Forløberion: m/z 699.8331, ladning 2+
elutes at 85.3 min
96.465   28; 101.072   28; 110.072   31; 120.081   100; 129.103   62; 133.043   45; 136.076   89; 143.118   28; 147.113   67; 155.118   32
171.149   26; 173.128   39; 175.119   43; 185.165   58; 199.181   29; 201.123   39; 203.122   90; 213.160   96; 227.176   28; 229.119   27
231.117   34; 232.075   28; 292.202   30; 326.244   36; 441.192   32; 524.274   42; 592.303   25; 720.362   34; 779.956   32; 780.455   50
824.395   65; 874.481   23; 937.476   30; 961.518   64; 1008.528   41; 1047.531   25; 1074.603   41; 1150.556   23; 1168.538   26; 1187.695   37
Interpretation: VMC[Carbamidomethyl]ALGDFMNIK
Probability correct: 0.90
Modified residues: carbamidomethylation on C3; Molecular formula: C60H99N15O17S3; Theoretical neutral mass: 1397.6506 Da; Bonds covered: 5 of 11; Organism: Pristionchus pacificus; Stretches of unproven order: V1-M2, G6-I11
Annotated peaks: 120.081 -> F immonium, 203.122 -> a2, 147.113 -> y1, 824.395 -> y7, 129.103 -> y1-H2O, 133.043 -> C(cam) immonium, 1008.528 -> y9, 231.117 -> b2, 937.476 -> y8, 1168.538 -> y10, 1150.556 -> y10-H2O

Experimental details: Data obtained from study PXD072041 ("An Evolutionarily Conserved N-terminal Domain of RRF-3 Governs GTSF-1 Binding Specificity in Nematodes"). Organisms in this study: Caenorhabditis briggsae and Pristionchus pacificus. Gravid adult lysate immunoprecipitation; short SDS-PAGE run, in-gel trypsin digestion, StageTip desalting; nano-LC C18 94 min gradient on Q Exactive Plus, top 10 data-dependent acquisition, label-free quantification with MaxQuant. Conditions of this sample: material: whole animals (gravid adults); genotype: wild type; treatment: IgG control (rabbit IgG); time: adult; extract: immunoprecipitation. Peptides were produced with trypsin as the protease. The fragmentation method was HCD, and the measurements were made on Q Exactive Plus.